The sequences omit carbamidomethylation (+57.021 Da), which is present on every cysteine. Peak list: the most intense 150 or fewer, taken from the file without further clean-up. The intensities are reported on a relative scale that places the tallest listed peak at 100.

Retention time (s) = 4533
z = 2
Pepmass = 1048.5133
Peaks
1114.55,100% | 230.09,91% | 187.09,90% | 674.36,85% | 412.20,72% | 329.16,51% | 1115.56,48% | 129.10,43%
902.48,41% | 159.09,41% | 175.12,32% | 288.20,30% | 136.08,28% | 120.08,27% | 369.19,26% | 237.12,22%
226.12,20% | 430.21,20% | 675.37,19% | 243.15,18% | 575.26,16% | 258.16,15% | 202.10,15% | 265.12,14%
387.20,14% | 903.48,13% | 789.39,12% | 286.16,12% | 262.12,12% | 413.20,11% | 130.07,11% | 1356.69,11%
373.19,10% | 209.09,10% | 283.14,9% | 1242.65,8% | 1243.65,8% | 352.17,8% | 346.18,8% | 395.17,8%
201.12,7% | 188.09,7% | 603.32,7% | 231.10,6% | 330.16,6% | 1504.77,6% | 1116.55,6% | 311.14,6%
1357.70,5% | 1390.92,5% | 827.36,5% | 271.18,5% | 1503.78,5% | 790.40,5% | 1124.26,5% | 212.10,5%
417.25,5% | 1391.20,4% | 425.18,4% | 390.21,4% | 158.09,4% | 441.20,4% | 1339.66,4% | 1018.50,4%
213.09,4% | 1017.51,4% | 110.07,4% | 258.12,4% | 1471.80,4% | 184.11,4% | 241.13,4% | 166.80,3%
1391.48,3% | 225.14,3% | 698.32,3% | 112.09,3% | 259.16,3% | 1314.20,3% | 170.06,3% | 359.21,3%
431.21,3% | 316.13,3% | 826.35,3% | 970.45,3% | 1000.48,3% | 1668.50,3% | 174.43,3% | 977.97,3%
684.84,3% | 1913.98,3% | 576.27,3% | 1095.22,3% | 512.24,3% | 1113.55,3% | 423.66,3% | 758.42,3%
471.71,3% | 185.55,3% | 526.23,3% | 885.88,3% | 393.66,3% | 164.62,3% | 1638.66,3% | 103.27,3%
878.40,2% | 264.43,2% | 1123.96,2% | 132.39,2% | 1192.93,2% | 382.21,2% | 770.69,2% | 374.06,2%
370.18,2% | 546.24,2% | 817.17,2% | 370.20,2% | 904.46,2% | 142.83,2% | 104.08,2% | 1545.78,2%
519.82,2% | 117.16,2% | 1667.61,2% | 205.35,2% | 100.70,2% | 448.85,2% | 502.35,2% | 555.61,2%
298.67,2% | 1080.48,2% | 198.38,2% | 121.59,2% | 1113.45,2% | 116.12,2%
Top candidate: (+43.01)-WVTYFNKPDIDAWELR, very high, 99%
Mass error: -2.0 ppm | Backbone bonds with an ion: 14 of 15 | Protein: Cytochrome c oxidase subunit 5A, mitochondrial (COX5A, P20674) | Residues the ladder does not order: Y4-F5
Fragment assignments: Imm-R-NH3 = 112.09, Imm-F = 120.08, Imm-Y = 136.08, y1-NH3 = 158.09, Imm-W = 159.09, y1 = 175.12, internal-VT = 201.12, a1 = 202.10, internal-PD = 213.09, b1 = 230.09, b1 13C = 231.10, internal-TY-CO = 237.12, internal-NK = 243.15, internal-AW = 258.12, internal-FN = 262.12, internal-TY = 265.12, y2-NH3 = 271.18, internal-YF-CO = 283.14, y2 = 288.20, internal-YF = 311.14, internal-WE = 316.13, b2 = 329.16, b2 13C = 330.16, internal-FNK = 390.21, b3-H2O = 412.20, b3-H2O 13C = 413.20, y3 = 417.25, internal-YFN = 425.18, b3 = 430.21, internal-PDID = 441.20, internal-PDIDA = 512.24, internal-TYFN = 526.23, b4-H2O = 575.26, b4-H2O 13C = 576.27, y4 = 603.32, y5 = 674.36, y5 13C = 675.37, internal-PDIDAW = 698.32, y6 = 789.39, y6 13C = 790.40, y7 = 902.48, y7 13C = 903.48, y8-NH3 = 1000.48, y8 = 1017.51, y9 = 1114.55, y9 13C = 1115.56, y9 13C2 = 1116.55, y10 = 1242.65, y10 13C = 1243.65, y11-NH3 = 1339.66, y11 = 1356.69, y11 13C = 1357.70

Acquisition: The sample was prepared from Homo sapiens. Experimental condition: clinical group: histologically normal; time: adult; material: monocytes; extract: basic reversed-phase peptide fractionation; method: basic reversed-phase fractionation, LTQ Orbitrap Velos; fraction: 01. Digestion was done with trypsin. Fragmented using HCD.